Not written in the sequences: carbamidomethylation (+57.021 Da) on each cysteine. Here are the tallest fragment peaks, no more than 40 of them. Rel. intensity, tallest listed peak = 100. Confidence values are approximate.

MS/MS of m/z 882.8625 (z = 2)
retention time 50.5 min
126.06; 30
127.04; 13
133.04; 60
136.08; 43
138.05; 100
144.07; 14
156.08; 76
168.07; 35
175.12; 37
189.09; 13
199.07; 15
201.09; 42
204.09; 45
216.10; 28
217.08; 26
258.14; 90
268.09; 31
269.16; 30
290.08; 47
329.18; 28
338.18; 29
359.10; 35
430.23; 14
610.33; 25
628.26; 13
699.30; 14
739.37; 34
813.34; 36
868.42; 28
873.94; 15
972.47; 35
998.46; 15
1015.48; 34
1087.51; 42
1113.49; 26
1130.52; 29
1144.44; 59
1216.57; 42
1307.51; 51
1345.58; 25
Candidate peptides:
- SGIAEYSEDNAEDDLH - 99%
Calculated mass: 1763.7122 Da
Matched intensity: 31%
Bonds covered: 9 of 15
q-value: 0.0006
Protein match: Uncharacterized protein (DPMN_117771, A0A9D4JPL9)
Protein positions: 605-620
Taxon: Dreissena polymorpha
Neutral mass: 1763.710 Da
Termini: one end was not made by the enzyme
Assigned peaks: 136.08 -> imm. Y; 156.08 -> y1; 258.14 -> b3; 269.16 -> y2; 329.18 -> b4; 628.26 -> y5; 699.30 -> y6; 813.34 -> y7; 1144.44 -> y10; 1307.51 -> y11

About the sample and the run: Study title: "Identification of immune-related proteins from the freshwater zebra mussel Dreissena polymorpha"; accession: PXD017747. Sample species: Dreissena polymorpha. The digestion used trypsin. MS/MS acquired on Q Exactive HF.